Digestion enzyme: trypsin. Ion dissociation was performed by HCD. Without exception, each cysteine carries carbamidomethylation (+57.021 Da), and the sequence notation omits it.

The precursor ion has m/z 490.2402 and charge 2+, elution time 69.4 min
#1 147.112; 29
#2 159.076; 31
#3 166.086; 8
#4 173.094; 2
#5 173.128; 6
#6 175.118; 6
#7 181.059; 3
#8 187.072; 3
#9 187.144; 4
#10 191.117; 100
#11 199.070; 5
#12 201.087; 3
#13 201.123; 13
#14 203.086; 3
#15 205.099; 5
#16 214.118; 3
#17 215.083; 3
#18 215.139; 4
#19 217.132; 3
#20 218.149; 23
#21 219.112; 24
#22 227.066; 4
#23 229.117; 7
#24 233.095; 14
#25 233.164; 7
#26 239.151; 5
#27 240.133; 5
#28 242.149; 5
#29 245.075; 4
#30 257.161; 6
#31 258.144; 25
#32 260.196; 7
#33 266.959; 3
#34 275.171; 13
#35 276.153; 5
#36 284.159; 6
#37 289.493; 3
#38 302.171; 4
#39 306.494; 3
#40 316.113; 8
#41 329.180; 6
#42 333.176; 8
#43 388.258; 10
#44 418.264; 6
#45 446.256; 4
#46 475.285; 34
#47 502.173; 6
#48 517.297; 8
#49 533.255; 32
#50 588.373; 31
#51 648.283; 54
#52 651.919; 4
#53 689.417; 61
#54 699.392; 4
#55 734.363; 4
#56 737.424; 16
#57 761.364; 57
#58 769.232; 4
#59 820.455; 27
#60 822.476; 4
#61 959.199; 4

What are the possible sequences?
AFLDAEDAK
Probability: 99%
Could also be: -

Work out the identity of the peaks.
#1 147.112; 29 y1
#2 159.076; 31 int(DA-CO)
#3 166.086; 8 ?
#4 173.094; 2 ?
#5 173.128; 6 ?
#6 175.118; 6 ?
#7 181.059; 3 ?
#8 187.072; 3 int(DA)
#9 187.144; 4 ?
#10 191.117; 100 a2
#11 199.070; 5 ?
#12 201.087; 3 int(AE)
#13 201.123; 13 y2-NH3
#14 203.086; 3 ?
#15 205.099; 5 ?
#16 214.118; 3 ?
#17 215.083; 3 ?
#18 215.139; 4 ?
#19 217.132; 3 ?
#20 218.149; 23 y2
#21 219.112; 24 b2
#22 227.066; 4 int(ED-H2O)
#23 229.117; 7 int(LD)
#24 233.095; 14 ?
#25 233.164; 7 ?
#26 239.151; 5 ?
#27 240.133; 5 ?
#28 242.149; 5 ?
#29 245.075; 4 int(ED)
#30 257.161; 6 ?
#31 258.144; 25 ?
#32 260.196; 7 ?
#33 266.959; 3 ?
#34 275.171; 13 ?
#35 276.153; 5 ?
#36 284.159; 6 ?
#37 289.493; 3 ?
#38 302.171; 4 ?
#39 306.494; 3 ?
#40 316.113; 8 int(DAE)
#41 329.180; 6 ?
#42 333.176; 8 y3
#43 388.258; 10 ?
#44 418.264; 6 ?
#45 446.256; 4 ?
#46 475.285; 34 ?
#47 502.173; 6 ?
#48 517.297; 8 ?
#49 533.255; 32 y5
#50 588.373; 31 ?
#51 648.283; 54 y6
#52 651.919; 4 ?
#53 689.417; 61 ?
#54 699.392; 4 ?
#55 734.363; 4 ?
#56 737.424; 16 ?
#57 761.364; 57 y7
#58 769.232; 4 ?
#59 820.455; 27 ?
#60 822.476; 4 ?
#61 959.199; 4 ?

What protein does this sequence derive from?
Small ribosomal subunit protein bS1 (rpsA, Q6MP05, Bdellovibrio bacteriovorus), residues 13 to 21.

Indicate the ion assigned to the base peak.
The peak at m/z 191.117 is assigned to a2, which represents the first 2 residues (AF), charge 1+, minus CO.